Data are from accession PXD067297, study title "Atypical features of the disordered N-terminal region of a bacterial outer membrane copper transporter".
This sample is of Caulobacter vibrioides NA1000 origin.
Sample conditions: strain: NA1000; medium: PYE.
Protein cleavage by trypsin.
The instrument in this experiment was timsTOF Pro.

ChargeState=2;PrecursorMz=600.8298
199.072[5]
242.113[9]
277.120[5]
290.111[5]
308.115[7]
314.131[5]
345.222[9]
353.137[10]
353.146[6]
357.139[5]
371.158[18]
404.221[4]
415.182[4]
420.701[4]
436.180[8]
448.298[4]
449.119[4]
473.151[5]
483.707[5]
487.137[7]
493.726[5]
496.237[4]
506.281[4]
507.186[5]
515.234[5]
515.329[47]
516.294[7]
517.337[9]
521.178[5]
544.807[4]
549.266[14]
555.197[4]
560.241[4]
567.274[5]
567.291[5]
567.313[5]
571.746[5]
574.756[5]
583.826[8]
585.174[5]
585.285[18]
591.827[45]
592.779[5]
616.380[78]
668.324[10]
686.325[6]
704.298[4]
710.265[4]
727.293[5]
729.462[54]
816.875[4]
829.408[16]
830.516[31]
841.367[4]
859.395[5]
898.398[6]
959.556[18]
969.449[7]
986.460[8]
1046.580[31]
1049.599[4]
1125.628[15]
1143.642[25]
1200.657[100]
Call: GPSETLTGLVAR
Posterior probability: 99%
Mods: none
Molecular formula: C51H89N15O18
Calculated monoisotopic mass: 1199.6510 Da
Mass error: -5.0 ppm
Protein match: Conserved hypothetical cytosolic protein (CCNA_01109, A0A0H3C8N6)
Protein positions: 27-38
Taxon: Caulobacter vibrioides
Neutral mass: 1199.645 Da
Cleavage: one end was not made by the enzyme
Order taken from the database: G8-L9, V10-R12
Annotated peaks:
y3	345.222
y5	515.329
y6	616.380
y7	729.462
y8	830.516
y9	959.556
y10	1046.580
y11	1143.642
b3	242.113
b4	371.158
b6	585.285
b7	686.325
y11-H2O	1125.628
b4-H2O	353.146
b6-H2O	567.274
b7-H2O	668.324
parent-H2O++	591.827
parent	1200.657
internal PSET	415.182